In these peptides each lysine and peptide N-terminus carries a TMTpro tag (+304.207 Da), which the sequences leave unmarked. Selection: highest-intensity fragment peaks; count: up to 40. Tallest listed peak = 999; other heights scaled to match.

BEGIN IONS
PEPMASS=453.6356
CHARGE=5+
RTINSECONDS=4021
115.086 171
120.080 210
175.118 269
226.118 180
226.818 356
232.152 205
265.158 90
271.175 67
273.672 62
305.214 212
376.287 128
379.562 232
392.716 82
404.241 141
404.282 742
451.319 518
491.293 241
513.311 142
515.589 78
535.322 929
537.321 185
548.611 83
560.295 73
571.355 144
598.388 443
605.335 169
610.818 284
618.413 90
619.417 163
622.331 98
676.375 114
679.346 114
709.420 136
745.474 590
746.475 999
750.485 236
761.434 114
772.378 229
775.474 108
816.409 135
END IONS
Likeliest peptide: WMVGEHTFRPPYFHR
Confidence: very strong, 99%
Close rivals: none close
PTMs: only the fixed ones | Molecular formula: C101[13C]7H151N27[15N]2O23S | Precursor mass error: -0.8 ppm | Explained intensity: 20% | Protein match: Homogentisate 1,2-dioxygenase (hmgA, Q6MIH3) | Species: Bdellovibrio bacteriovorus | Measured neutral mass: 2263.142 Da | Order not shown by the fragments: G4-E5, F8-R9, P10-H14
Peaks accounted for: 120.080: imm(F), 175.118: y1, 305.214: tag ion, 491.293: b1, 560.295: y8++, 610.818: y9++, 622.331: b2, 679.346: y10++, 772.378: y12++, 816.409: y6

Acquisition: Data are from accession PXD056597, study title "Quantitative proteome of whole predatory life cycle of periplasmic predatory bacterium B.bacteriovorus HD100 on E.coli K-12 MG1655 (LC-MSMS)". The sample analysed here came from Bdellovibrio bacteriovorus HD100. Sample details: strain: HD100 and K-12 MG1655; material: cell pellet; genotype: wild type; medium: Ca/HEPES buffer. Protein cleavage by trypsin. Instrument: Orbitrap Fusion Lumos.